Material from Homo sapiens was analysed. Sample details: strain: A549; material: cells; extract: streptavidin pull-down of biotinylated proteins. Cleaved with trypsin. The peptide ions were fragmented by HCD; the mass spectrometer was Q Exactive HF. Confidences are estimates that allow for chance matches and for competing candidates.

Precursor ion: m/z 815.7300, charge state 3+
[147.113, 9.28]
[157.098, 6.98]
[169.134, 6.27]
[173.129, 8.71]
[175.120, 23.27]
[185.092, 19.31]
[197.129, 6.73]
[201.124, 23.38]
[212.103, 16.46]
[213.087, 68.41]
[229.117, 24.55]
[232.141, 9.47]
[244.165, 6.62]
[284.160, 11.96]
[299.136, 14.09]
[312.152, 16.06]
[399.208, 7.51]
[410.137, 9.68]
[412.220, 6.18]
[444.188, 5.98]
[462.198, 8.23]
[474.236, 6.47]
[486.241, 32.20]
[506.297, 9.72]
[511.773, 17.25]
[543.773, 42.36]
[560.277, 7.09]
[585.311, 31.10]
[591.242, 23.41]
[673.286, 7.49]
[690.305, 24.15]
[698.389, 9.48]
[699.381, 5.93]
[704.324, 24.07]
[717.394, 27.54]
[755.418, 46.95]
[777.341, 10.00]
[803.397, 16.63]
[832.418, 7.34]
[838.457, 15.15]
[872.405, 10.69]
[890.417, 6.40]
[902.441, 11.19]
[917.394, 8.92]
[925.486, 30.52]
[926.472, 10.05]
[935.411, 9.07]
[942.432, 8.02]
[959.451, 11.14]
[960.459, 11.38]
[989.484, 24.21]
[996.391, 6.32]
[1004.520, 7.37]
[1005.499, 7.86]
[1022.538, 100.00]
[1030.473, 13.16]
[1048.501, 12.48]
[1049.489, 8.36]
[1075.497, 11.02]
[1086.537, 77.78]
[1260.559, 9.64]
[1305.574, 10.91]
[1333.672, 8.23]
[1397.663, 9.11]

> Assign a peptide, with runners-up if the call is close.
IPNSYEVSSAPDVPSM[Oxidation]GLVSSHR (very strong, 99%)

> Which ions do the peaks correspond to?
{"175.120": "y1+", "399.208": "y3+", "486.241": "y4+", "585.311": "y5+", "698.389": "y6+", "755.418": "y7+", "902.441": "y8+", "989.484": "y9+", "1086.537": "y10+", "543.773": "y10++", "1397.663": "y13+", "412.220": "b4+", "704.324": "b6+", "803.397": "b7+", "890.417": "b8+", "1048.501": "b10+", "1260.559": "b12+", "838.457": "y8-CH4SO+", "925.486": "y9-CH4SO+", "1022.538": "y10-CH4SO+", "511.773": "y10-CH4SO++", "872.405": "b8-H2O+", "959.451": "b9-H2O+", "1030.473": "b10-H2O+", "284.160": "internal VPS", "299.136": "internal PNS", "462.198": "internal PNSY", "591.242": "internal PNSYE", "690.305": "internal PNSYEV", "960.459": "b9-H2O+ iso1"}